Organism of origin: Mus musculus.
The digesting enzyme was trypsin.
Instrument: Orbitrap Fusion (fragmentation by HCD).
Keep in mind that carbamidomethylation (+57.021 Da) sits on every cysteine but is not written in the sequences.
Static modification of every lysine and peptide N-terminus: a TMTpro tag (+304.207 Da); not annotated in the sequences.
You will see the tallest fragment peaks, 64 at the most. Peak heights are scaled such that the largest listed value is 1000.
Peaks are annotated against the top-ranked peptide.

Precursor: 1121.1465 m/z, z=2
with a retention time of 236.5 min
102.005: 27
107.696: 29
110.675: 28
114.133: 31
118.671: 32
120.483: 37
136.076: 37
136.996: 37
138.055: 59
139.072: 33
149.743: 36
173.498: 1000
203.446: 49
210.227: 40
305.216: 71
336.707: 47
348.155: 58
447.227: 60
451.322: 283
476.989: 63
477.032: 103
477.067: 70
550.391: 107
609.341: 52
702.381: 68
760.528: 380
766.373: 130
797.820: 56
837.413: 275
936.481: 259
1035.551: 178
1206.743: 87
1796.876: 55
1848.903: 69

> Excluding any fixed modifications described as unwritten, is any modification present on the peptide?
The answer is no.

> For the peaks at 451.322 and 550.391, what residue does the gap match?
The difference is 99.069, which corresponds to valine (V), residue mass 99.068.

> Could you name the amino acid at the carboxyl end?
Lysine, K.

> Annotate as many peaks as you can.
mz,ion
136.076,Imm-Y
305.216,tag ion
348.155,internal PSY
447.227,internal VPSY
451.322,y1
550.391,y2
609.341,a3
760.528,y4
766.373,b4
837.413,b5
936.481,b6
1035.551,b7
1206.743,y8

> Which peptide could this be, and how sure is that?
#1 TCAEAVVPSYVPIVK 99%